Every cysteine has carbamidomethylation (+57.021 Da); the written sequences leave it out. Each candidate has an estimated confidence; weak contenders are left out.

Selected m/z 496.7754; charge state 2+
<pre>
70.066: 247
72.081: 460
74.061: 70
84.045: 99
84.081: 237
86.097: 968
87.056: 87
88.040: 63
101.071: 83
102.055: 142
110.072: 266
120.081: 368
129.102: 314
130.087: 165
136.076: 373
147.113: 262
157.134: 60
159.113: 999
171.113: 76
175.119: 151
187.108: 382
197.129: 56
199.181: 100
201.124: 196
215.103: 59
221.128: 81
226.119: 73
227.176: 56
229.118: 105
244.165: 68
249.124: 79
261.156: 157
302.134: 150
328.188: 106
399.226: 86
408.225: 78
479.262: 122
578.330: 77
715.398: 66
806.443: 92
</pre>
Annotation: y1 147.113, y2 261.156, y3 408.225, y4 479.262, y5 578.330, y7 806.443, b2 187.108, b3 302.134, y1-H2O 129.102, y1-NH3 130.087, a2 159.113, internal VA 171.113, internal DI-CO 201.124, internal VD 215.103, internal DI 229.118, internal VDI 328.188, internal DIVA 399.226, imm V 72.081, imm K-NH3 84.081, imm L/I 86.097, imm N 87.056, imm D 88.040, imm F 120.081
Top candidate: SVDIVAFNK (secure, 99%)
Modifications: none
Molecular formula: C45H73N11O14
Monoisotopic mass: 991.5338 Da
Precursor error: +2.4 ppm
Precursor neutral mass: 991.536 Da

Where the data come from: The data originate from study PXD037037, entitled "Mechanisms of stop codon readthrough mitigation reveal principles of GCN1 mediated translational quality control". Species listed for the study: Caenorhabditis elegans and Homo sapiens. Proteolysis was carried out with trypsin. Recorded with HCD fragmentation (instrument: Q Exactive HF).